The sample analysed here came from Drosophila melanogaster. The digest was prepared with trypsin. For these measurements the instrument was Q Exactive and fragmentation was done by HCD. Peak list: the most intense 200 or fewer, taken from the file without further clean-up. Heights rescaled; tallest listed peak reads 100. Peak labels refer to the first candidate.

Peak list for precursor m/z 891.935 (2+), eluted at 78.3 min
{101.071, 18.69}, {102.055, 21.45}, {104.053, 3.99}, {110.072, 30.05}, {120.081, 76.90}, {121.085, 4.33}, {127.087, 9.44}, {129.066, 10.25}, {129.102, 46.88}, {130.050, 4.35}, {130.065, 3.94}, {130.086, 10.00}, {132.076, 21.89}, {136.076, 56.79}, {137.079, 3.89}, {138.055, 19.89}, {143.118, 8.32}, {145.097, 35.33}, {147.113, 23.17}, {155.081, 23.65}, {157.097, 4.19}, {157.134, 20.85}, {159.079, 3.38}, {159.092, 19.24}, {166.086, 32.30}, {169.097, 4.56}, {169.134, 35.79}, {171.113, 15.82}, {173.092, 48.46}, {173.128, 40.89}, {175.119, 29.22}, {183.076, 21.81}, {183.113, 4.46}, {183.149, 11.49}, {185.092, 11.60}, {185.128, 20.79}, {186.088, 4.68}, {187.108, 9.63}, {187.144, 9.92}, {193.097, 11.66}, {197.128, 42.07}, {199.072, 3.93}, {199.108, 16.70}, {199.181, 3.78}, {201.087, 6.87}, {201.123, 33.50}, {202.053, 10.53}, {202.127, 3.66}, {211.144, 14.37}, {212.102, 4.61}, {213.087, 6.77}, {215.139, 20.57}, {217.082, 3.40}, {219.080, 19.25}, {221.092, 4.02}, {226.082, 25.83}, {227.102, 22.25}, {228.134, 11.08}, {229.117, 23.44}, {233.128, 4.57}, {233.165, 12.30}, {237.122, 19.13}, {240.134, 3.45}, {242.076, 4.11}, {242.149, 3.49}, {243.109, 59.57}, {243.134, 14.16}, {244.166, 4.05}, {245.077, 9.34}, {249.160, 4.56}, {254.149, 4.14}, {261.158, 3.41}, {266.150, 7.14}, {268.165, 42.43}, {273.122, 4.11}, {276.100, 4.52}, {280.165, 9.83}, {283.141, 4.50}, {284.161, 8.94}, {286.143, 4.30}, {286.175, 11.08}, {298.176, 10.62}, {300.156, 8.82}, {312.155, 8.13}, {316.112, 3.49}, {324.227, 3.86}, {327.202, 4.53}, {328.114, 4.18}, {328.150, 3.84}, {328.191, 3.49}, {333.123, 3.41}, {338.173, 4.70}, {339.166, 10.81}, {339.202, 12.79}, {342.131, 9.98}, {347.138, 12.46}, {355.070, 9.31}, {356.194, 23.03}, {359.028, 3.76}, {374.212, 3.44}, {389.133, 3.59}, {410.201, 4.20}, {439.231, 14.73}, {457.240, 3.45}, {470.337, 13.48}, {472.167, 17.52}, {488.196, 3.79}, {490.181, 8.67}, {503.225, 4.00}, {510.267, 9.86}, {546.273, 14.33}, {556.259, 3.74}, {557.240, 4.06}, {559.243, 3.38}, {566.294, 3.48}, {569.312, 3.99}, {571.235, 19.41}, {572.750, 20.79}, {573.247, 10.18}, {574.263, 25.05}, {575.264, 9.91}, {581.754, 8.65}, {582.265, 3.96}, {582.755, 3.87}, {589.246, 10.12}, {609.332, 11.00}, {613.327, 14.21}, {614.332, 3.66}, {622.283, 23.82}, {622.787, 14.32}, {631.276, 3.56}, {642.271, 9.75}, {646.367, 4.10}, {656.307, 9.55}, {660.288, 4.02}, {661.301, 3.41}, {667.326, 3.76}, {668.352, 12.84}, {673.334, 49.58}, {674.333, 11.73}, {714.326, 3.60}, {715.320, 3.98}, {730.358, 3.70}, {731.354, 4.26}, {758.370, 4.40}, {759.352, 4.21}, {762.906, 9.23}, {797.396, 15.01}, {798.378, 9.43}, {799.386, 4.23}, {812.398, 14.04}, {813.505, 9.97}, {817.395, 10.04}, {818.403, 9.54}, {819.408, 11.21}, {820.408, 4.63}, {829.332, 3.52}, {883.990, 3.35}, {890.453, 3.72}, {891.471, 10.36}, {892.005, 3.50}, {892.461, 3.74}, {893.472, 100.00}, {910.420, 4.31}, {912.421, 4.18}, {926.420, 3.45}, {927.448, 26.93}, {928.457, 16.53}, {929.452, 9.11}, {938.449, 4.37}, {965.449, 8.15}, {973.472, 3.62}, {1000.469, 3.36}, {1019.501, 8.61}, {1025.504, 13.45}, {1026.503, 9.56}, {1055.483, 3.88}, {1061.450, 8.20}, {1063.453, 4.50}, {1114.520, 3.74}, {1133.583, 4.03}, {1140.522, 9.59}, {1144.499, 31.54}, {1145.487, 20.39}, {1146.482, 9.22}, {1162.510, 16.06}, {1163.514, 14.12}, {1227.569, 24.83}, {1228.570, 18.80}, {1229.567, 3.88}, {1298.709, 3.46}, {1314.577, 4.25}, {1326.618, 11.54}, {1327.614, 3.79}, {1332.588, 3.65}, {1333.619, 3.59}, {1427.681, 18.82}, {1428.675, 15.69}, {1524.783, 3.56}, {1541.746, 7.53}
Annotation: 175.119 y1 +R, 374.212 y3 +AQ, 668.352 y5 +FF, 797.396 y6 +E, 912.421 y7 +D, 1025.504 y8 +L, 1140.522 y9 +D, 1227.569 y10 +S, 1326.618 y11 +V, 1427.681 y12 +T, 243.109 b2 +NQ, 356.194 b3 +L, 457.240 b4 +T, 758.370 b7 +VSD, 226.082 b2-NH3, 339.166 b3-NH3, 439.231 b4-H2O, 101.071 Q immonium, 102.055 E immonium, 120.081 F immonium, 121.085 F immonium 13C, 1026.503 y8 13C, 1228.570 y10 13C, 1229.567 y10 13C2, 1327.614 y11 13C, 1428.675 y12 13C
Best match: NQLTVSDLDEFFAQR [secure]
Modified residues: none | Monoisotopic mass: 1781.8584 Da | Explained intensity: 18% | Bonds covered: 11 of 14 | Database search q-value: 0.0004 | Neutral mass: 1781.855 Da | Residues whose order the peaks leave open: N1-Q2, A13-Q14